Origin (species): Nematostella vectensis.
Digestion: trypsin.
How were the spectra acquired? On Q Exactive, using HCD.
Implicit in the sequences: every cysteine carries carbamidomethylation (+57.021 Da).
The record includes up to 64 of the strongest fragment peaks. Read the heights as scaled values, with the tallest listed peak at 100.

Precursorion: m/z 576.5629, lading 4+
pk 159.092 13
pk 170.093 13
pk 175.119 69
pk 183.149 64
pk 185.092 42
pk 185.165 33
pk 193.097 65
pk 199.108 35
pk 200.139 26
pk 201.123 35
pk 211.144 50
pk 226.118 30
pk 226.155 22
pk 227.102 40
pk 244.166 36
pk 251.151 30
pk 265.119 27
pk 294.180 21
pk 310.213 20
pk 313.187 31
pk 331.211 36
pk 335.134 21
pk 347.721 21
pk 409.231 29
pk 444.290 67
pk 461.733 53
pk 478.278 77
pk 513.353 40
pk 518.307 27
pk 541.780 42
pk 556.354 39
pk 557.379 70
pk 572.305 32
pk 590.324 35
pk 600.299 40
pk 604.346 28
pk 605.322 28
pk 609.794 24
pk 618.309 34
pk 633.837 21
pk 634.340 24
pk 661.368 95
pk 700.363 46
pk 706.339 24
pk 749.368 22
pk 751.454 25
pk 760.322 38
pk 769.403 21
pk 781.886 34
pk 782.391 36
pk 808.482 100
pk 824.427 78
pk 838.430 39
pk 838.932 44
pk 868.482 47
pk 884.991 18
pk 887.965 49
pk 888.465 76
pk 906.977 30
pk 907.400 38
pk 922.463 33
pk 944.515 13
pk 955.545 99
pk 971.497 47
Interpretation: KSFKPEFGAENIFGGHLLGVR [99%]
Modified residues: none
Theoretical neutral mass: 2302.2222 Da
Bond coverage: 10 of 20
What each peak is: 175.119 y1; 199.108 b2-NH3; 331.211 y3; 347.721 y6^2; 444.290 y4; 478.278 y9^2; 557.379 y5; 572.305 precursor-NH3^4; 609.794 b11-NH3^2; 618.309 b11^2; 700.363 b6-NH3; 751.454 y7; 808.482 y8; 906.977 y17^2; 955.545 y9